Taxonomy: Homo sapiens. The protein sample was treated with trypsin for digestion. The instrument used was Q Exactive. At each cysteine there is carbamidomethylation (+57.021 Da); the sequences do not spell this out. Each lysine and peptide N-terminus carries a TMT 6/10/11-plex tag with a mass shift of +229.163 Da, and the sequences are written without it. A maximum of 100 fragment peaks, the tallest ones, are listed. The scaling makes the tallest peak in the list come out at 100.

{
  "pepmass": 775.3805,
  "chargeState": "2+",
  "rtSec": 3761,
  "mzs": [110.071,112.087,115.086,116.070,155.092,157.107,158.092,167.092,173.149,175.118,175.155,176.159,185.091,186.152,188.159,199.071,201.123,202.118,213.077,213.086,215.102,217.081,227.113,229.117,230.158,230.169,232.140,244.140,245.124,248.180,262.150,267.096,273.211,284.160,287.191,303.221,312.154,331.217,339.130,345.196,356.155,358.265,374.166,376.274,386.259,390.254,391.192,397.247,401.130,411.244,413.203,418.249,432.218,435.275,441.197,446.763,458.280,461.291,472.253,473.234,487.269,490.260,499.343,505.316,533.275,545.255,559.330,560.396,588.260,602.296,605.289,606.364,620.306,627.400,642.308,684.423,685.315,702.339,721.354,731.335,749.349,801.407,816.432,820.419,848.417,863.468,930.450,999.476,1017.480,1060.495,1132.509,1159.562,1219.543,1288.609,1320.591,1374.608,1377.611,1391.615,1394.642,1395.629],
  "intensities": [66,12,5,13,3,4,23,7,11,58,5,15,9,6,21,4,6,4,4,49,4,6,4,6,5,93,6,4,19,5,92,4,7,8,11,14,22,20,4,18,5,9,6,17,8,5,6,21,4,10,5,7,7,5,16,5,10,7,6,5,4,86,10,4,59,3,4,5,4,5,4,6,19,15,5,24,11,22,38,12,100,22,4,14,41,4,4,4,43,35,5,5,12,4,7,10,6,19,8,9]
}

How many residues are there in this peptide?
Length: 12 residues.

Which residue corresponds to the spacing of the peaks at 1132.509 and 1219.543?
The spacing of 87.034 matches serine (S), whose residue mass is 87.032.

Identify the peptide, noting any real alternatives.
1. TSDSEVPDVESR [99%]

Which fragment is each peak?
y1	175.118
y2	262.150
y3	391.192
y4	490.260
y5	605.289
y6	702.339
y7	801.407
y8	930.450
y9	1017.480
y10	1132.509
y11	1219.543
b1	331.217
b2	418.249
b3	533.275
b4	620.306
b5	749.349
b6	848.417
b8	1060.495
b9	1159.562
b10	1288.609
y1-H2O	157.107
y1-NH3	158.092
y2-H2O	244.140
y2-NH3	245.124
y3-NH3	374.166
y4-H2O	472.253
y4-NH3	473.234
y5-NH3	588.260
y6-NH3	685.315
y9-H2O	999.476
b4-H2O	602.296
b5-H2O	731.335
a1	303.221
a2	390.254
a5	721.354
a6	820.419
internal PD-CO	185.091
internal SE-H2O	199.071
internal EV-CO	201.123
internal PD	213.086
internal DV	215.102
internal SE	217.081
internal EV	229.117
internal VPD	312.154
internal SEVP	413.203
internal EVPD	441.197
imm R-NH3	112.087
whole tag	230.169

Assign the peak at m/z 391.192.
At m/z 391.192: y3, corresponding to the last 3 residues (ESR), charge 1+.

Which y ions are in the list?
y1, y2, y3, y4, y5, y6, y7, y8, y9, y10 and y11.

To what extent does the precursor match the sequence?
The m/z calculates to 775.3808, so the error is -0.4 ppm.

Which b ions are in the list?
b1, b2, b3, b4, b5, b6, b8, b9 and b10.